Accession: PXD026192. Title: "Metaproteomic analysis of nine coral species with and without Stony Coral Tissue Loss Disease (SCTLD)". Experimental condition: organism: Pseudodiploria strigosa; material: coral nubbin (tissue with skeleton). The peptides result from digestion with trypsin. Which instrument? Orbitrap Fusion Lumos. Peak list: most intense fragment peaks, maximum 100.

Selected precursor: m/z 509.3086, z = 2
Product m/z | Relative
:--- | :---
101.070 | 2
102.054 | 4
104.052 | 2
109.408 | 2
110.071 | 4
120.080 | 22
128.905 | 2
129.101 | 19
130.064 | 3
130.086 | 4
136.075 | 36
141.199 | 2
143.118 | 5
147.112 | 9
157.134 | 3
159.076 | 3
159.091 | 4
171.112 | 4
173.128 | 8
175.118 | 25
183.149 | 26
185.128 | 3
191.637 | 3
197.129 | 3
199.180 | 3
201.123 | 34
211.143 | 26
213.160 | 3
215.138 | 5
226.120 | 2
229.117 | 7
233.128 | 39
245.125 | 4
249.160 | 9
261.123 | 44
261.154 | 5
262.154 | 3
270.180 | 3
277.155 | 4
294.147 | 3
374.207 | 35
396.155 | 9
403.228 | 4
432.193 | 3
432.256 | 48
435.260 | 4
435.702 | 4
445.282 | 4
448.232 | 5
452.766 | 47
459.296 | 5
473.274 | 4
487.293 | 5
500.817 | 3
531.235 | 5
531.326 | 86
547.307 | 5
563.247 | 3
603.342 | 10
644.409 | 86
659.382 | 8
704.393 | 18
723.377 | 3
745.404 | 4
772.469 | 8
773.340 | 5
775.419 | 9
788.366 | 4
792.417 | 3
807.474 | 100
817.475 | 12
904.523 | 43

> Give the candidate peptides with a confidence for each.
LPYIVGLSR, firm

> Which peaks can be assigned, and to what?
807.474 -> y7 | 644.409 -> y6 | 531.326 -> y5 | 432.256 -> y4 | 452.766 -> y8^2 | 261.123 -> internal PY | 904.523 -> y8 | 233.128 -> internal PY-28 | 136.075 -> imm(Y) | 374.207 -> b3 | 201.123 -> internal LS | 183.149 -> a2 | 211.143 -> b2 | 175.118 -> y1 | 249.160 -> internal YI-28 | 173.128 -> internal LS-28 | 487.293 -> b4 | 143.118 -> internal GL-28 | 459.296 -> a4 | 245.125 -> y2-17 | 473.274 -> internal PYIV | 277.155 -> internal YI | 171.112 -> internal GL | 213.160 -> internal IV | 262.154 -> y2 | 270.180 -> internal IVG

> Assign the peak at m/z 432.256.
m/z 432.256 = y4; the last 4 residues (GLSR), charge 1+.

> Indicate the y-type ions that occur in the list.
y1, y2, y4, y5, y6, y7 and y8.